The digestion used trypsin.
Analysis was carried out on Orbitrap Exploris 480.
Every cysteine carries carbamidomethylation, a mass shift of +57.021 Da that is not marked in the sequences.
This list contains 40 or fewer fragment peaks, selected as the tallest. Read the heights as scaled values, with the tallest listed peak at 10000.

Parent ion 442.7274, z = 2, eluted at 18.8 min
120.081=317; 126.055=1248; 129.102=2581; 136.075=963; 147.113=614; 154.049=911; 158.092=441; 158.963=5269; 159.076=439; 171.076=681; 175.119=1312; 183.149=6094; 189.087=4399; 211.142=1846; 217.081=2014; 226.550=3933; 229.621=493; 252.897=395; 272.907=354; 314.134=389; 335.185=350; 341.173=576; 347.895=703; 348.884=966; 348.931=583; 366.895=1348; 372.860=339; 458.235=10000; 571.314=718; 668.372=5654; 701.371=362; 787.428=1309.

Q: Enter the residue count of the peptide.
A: Residues: 8.

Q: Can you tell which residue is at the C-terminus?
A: Arginine, i.e. R.

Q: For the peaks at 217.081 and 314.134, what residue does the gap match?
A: Peak-to-peak difference 97.053; matches proline (P), residue mass 97.053.

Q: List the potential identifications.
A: SEPIPGER
Confidence: fairly confident

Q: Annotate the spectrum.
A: {"158.092": "y1-NH3", "175.119": "y1", "183.149": "PI-CO internal", "189.087": "a2", "211.142": "PI internal", "217.081": "b2", "229.621": "y4²⁺", "314.134": "b3", "458.235": "y4", "571.314": "y5", "668.372": "y6"}

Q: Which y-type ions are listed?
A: y1, y4, y5 and y6.

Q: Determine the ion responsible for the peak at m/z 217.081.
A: m/z 217.081 is identified as b2, representing the first 2 residues (SE), charge 1+.

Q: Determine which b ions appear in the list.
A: b2 and b3.